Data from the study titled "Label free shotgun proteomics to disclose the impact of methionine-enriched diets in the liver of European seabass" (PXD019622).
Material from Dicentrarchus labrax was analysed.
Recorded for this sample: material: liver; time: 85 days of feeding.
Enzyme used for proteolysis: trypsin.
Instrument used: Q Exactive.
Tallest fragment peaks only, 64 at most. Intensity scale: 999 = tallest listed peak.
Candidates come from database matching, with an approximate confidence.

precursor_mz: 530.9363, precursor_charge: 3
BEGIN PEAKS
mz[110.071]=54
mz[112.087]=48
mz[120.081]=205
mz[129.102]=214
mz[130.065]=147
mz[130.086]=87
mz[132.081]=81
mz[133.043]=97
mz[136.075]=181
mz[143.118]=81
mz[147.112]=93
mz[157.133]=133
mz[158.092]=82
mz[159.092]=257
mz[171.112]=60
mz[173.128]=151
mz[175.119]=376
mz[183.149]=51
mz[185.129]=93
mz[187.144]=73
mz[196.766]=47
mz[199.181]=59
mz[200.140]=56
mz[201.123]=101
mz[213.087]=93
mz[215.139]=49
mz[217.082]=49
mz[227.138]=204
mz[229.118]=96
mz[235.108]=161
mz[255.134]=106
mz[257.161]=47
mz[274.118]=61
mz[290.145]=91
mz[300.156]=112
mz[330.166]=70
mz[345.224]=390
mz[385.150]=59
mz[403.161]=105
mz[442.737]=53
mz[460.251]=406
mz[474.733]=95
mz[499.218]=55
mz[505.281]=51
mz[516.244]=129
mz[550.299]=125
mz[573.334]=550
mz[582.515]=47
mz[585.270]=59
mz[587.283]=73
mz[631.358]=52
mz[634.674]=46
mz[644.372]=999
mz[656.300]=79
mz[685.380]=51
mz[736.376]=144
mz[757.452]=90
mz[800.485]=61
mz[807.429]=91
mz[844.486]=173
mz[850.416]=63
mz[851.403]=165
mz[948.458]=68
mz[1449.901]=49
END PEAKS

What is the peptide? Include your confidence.
WSELAC[Carbamidomethyl]SIALDAVR
Match confidence: 0.99

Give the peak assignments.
{"112.087": "imm(R-NH3)", "133.043": "imm(C(cam))", "143.118": "AV-CO internal", "157.133": "LA-CO internal", "158.092": "y1-NH3", "159.092": "imm(W)", "171.112": "AV internal", "173.128": "SI-CO internal", "175.119": "y1", "185.129": "LA internal", "201.123": "SI internal", "217.082": "SE internal", "229.118": "LD internal", "257.161": "y2-NH3", "274.118": "b2", "300.156": "ALD internal", "330.166": "SEL internal", "345.224": "y3", "385.150": "b3-H2O", "403.161": "b3", "460.251": "y4", "516.244": "b4", "573.334": "y5", "587.283": "b5", "644.372": "y6", "757.452": "y7", "844.486": "y8"}

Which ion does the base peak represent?
The annotation at m/z 644.372 is y6, which stands for the last 6 residues (ALDAVR), charge 1+.

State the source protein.
T-complex protein 1 subunit gamma (cct3, A0A8P4GF24), residues 167 to 180.